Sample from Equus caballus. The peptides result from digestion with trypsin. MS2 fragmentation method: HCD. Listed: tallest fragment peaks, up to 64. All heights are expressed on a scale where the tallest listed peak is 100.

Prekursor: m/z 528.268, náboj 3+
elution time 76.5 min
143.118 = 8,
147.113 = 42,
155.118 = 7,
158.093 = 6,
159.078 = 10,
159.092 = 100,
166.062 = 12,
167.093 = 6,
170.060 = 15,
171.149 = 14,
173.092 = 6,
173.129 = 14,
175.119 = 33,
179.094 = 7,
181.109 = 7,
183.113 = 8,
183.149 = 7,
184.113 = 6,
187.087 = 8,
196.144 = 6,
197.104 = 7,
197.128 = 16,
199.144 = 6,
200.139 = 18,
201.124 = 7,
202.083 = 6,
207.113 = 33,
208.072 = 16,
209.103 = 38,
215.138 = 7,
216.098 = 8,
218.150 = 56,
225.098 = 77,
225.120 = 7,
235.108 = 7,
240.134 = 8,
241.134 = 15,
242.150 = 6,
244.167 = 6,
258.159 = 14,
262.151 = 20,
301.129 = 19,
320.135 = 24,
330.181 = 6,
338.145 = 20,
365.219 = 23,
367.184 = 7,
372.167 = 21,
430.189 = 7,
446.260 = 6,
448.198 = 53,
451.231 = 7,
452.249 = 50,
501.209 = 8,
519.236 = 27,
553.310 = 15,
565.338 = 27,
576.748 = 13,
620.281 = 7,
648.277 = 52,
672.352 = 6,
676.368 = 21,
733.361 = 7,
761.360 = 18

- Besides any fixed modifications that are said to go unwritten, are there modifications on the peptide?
  None.

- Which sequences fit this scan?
  FYHAELEQLSFAK [secure]

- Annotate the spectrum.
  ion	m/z
y1	147.113
y3++	183.113
y2-H2O	200.139
y2-NH3	201.124
y2	218.150
HAE-H2O internal	320.135
HAE internal	338.145
y3	365.219
YHA internal	372.167
b3-H2O	430.189
b3	448.198
HAEL internal	451.231
y4	452.249
YHAE internal	501.209
b4	519.236
y5	565.338
a5	620.281
b5	648.277
y6-NH3	676.368
b6	761.360

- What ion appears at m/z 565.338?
  m/z 565.338 is y5: the last 5 residues (LSFAK), charge 1+.

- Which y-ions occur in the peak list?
  y1, y2, y3, y4 and y5.